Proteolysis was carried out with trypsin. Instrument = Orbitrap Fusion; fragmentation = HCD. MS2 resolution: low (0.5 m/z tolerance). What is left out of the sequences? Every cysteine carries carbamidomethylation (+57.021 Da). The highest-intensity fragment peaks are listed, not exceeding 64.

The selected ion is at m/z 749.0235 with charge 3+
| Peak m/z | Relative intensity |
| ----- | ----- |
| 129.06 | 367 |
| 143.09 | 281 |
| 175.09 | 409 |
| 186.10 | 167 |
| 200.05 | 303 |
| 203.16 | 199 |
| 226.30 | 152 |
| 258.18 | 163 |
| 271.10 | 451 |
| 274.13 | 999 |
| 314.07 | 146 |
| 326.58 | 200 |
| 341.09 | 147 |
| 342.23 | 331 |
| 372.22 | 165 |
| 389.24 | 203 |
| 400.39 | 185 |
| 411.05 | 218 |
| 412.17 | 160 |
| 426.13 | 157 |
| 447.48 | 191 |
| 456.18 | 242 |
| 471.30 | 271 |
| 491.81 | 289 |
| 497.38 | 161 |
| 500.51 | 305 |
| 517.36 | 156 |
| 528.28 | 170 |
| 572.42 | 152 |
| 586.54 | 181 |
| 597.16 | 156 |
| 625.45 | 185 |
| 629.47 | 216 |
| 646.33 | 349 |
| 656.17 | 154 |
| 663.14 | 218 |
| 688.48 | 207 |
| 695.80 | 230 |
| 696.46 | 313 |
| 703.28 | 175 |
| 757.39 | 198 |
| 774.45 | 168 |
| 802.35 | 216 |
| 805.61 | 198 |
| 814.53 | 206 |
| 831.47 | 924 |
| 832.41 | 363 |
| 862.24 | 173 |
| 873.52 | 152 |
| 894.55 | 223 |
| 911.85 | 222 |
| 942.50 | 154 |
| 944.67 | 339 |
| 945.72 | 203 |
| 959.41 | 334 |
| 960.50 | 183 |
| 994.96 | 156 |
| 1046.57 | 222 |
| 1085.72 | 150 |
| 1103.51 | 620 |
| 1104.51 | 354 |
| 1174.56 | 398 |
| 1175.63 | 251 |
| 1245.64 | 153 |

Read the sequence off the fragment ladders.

At charge 3+, a precursor m/z of 749.0235 gives a neutral mass of 2244.049 Da.

y ladder as read from the C-terminus, with water plus a proton (19.018) as the base:
y1 175.09: +156.07 = R
y2 274.13: +99.04 = V
y3 389.24: +115.11 = D
y4 517.36: +128.12 = K/Q
y5 646.33: +128.97 = E
y6 774.45: +128.12 = K/Q
y7 831.47: +57.02 = G
y8 959.41: +127.94 = K/Q
y9 1046.57: +87.16 = S
y10 1103.51: +56.94 = G
y11 1174.56: +71.05 = A
y12 1245.64: +71.08 = A
Interval from the last y ion to the full peptide (MH+): 999.42 = an unread stretch

Beginning at a proton (1.007), read the b ions from the N-terminus:
b2 143.09: +142.08 = possibly A + A
b3 271.10: +128.01 = K/Q
b4 342.23: +71.13 = A
b5 471.30: +129.07 = E

From b 471.30, y 1245.64 and the neutral mass: 529.12 = an unread stretch

So far the sequence reads [gap 142.08](K/Q)AE[gap 529.12]AAGS(K/Q)G(K/Q)E(K/Q)DVR, with masses in place of the unread parts.

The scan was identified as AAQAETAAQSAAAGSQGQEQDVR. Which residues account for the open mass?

142.08 Da is AA, whose residues add up to 142.074.
529.12 Da is TAAQSA, whose residues add up to 529.250.
Calculated mass 2244.037 Da; observed 2244.049 Da.

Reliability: 99%
Explained peaks: 175.09 = y1, 274.13 = y2, 389.24 = y3, 517.36 = y4, 646.33 = y5, 774.45 = y6, 831.47 = y7, 959.41 = y8, 1046.57 = y9, 1103.51 = y10, 1174.56 = y11, 1245.64 = y12, 802.35 = y16^2, 143.09 = b2, 271.10 = b3, 342.23 = b4, 471.30 = b5, 500.51 = b11^2, 372.22 = y3-17, 491.81 = b11-18^2, 757.39 = y6-17 or y15-18^2, 832.41 = y7 isotope, 960.50 = y8 isotope, 1104.51 = y10 isotope, 1175.63 = y11 isotope